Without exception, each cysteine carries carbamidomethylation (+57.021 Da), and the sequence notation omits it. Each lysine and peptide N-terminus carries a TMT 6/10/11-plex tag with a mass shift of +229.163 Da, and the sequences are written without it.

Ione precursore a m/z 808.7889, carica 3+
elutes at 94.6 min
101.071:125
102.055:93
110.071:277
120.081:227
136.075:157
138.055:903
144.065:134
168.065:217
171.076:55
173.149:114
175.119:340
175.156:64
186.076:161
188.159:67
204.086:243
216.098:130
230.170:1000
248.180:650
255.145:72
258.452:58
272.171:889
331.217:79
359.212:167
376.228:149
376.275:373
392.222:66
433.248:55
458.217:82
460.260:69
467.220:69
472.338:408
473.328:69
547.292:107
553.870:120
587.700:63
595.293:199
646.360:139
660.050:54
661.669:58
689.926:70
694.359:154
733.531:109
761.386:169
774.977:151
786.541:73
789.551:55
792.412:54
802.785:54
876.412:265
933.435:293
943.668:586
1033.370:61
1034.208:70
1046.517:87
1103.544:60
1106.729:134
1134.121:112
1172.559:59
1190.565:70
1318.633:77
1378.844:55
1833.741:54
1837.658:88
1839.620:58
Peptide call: ETSVDDGLGSQYPLKK (prob. 0.99)
Chemical formula: C99[13C]12H181N22[15N]3O34
Error: -2.8 ppm
Matched intensity: 45%
Bonds covered: 14 of 15
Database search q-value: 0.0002
From protein: Nuclear factor of activated T-cells, cytoplasmic 3 (Nfatc3, P97305)
Protein positions: 370-385
Order not fixed by the main ion series: P13-L14
Interpreted peaks: immonium Q = 101.071, immonium E = 102.055, immonium Y = 136.075, cleaved tag = 230.170, a1 = 331.217, b1 = 359.212, y1 = 376.275, b2 = 460.260, y4²⁺ = 472.338, b3 = 547.292, y5²⁺ = 553.870, b4 = 646.360, y8²⁺ = 689.926, y2 = 733.531, b5 = 761.386, y10²⁺ = 774.977, precursor-H2O³⁺ = 802.785, b6 = 876.412, b7 = 933.435, y4 = 943.668, b8 = 1046.517, b9 = 1103.544, y5 = 1106.729, b10-H2O = 1172.559, b10 = 1190.565, b11 = 1318.633, y8 = 1378.844

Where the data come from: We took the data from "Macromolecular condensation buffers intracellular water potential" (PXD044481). The material is from Mus musculus. Digest: trypsin. The mass spectrometer used was Q Exactive, with HCD as the fragmentation method.